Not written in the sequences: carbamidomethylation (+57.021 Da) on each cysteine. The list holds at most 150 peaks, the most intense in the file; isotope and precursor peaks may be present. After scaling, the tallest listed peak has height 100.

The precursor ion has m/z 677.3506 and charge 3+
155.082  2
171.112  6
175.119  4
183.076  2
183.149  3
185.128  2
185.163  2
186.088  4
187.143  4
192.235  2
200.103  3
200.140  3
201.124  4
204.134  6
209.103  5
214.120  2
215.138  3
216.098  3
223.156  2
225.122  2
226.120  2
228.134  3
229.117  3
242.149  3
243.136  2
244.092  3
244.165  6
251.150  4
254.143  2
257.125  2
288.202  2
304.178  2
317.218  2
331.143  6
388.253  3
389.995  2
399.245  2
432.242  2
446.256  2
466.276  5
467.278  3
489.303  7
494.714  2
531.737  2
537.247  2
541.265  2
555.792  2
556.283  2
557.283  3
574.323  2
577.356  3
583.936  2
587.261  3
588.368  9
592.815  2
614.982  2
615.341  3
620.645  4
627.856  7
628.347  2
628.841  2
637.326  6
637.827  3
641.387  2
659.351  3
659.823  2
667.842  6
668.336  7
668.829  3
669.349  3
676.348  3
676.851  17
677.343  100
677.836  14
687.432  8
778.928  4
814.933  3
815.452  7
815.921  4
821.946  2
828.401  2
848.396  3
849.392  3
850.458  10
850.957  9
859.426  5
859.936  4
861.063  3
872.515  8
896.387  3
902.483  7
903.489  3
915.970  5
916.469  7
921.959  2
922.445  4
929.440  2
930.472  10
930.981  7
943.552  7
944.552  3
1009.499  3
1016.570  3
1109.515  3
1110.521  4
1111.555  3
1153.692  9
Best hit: GLCGSCNKPIAGQVVTALGK - 99%
Modifications: only the fixed ones | Formula: C85H148N26O27S2 | Calculated monoisotopic mass: 2029.0449 Da | Share of listed intensity explained: 24% | Bonds covered: 13 of 19 | Order not fixed by the main ion series: G1-L2, S5-N7, P9-I10, G12-Q13, G19-K20
Assigned peaks: b_2 at 171.11, y_2 at 204.13, int IAG at 242.15, int AGQ at 257.13, y_3 at 317.22, b_3 at 331.14, y_4 at 388.25, y_8-H2O++ at 399.25, y_5 at 489.30, y_12++ at 577.36, y_6 at 588.37, y_13++ at 641.39, y_7 at 687.43, y_16++ at 821.95, y_17++ at 850.46, y_17++ isotope at 850.96, y_9 at 872.52, y_18-NH3++ at 921.96, y_18++ at 930.47, y_18++ isotope at 930.98, y_10 at 943.55, y_10 isotope at 944.55, y_12 at 1153.69

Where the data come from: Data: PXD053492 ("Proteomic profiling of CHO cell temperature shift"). Material from Cricetulus griseus was analysed. The sample: strain: CHO-K1 (monoclonal antibody producing); material: cells; medium: SFM-II; treatment: 37 °C (no shift). Digestion protease: trypsin. Spectra were recorded on Orbitrap Eclipse using HCD fragmentation.